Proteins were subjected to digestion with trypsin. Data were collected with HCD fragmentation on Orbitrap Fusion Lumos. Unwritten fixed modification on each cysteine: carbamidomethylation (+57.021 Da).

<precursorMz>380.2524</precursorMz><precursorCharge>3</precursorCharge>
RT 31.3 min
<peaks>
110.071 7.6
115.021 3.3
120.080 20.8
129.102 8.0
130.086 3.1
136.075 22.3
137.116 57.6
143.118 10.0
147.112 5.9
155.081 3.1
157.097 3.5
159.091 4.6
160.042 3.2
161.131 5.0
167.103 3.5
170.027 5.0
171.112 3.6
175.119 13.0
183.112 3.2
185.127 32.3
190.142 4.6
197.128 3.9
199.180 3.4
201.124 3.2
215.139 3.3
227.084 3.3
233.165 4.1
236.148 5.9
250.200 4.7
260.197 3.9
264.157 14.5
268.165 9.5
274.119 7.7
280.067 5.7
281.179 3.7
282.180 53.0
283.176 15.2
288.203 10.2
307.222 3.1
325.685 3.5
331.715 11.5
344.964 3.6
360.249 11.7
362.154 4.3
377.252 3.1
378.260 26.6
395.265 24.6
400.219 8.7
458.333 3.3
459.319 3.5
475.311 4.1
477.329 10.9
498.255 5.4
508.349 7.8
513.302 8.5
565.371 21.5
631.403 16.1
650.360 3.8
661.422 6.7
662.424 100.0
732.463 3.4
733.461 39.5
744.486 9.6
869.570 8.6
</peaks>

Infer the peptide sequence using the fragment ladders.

The precursor at m/z 380.2524, charge 3+, has a neutral mass of 1137.735 Da.

From the C-terminus, the y series, with water plus one proton (19.018) as its origin:
y1 185.127: +166.109 = R(+10.01)
y2 282.180: +97.053 = P
y3 395.265: +113.085 = L/I
y4 508.349: +113.084 = L/I
y5 565.371: +57.022 = G
y6 662.424: +97.053 = P
y7 733.461: +71.037 = A
y8 869.570: +136.109 = K(+8.01)
From the final y ion to the full peptide (MH+): 269.17 = a gap that fits L/I + R (order open)

b series, read from the N-terminus, starting from a proton (1.007):
b 157.097: +156.090 = a gap that fits R, or G + V (order open)
b 477.329: +320.232 = unidentified residues
b 631.403: +154.074 = a gap that fits G + P (order open)
b 744.486: +113.083 = L/I
(MH+ - H2O) less the final b ion: 376.25 = unidentified residues

Joining the ladders at b 157.097 and y 869.570: 113.08 = L/I

Partial sequence: [gap 156.090]LK(+8.01)APGLLPR(+10.01). I and L are not distinguished.

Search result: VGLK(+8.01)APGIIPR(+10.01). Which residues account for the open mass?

VG weighs 156.090, for the gap of 156.090.
Whole peptide: calculated 1137.735 Da, measured 1137.735.

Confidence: 0.99
Peak identities: 129.102 = a2+; 143.118 = internal-GL-CO; 155.081 = internal-PG; 157.097 = b2+; 171.112 = internal-GL; 185.127 = y1+; 250.200 = internal-LK(+8.01); 268.165 = internal-PGI; 282.180 = y2+; 307.222 = internal-GLK(+8.01); 331.715 = y6++; 377.252 = y3-H2O+; 378.260 = internal-GLK(+8.01)A; 395.265 = y3+; 459.319 = b5-H2O+; 477.329 = b5+; 508.349 = y4+; 565.371 = y5+; 631.403 = b7+; 662.424 = y6+; 733.461 = y7+; 744.486 = b8+; 869.570 = y8+